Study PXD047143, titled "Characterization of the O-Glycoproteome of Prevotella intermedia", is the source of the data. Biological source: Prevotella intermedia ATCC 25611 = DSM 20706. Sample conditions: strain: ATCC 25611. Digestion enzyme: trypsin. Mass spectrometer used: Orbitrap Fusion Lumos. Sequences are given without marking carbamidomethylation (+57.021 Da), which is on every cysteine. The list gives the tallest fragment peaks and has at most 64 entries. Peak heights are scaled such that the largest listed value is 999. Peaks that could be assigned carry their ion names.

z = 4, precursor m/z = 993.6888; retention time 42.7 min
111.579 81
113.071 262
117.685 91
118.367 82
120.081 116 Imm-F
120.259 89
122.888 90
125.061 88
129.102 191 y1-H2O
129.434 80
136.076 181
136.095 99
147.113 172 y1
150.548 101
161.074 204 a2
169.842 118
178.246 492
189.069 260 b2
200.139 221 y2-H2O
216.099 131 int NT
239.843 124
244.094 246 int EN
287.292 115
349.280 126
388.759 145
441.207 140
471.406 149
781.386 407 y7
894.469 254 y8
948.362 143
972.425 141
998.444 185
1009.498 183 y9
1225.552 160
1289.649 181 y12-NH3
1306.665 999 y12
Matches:
- GMENLNTSEVTNM(+15.99)SHM(+15.99)FNHCDALPSIDLSNFNTAK - weak, 50%
Precursor neutral mass: 3970.726 Da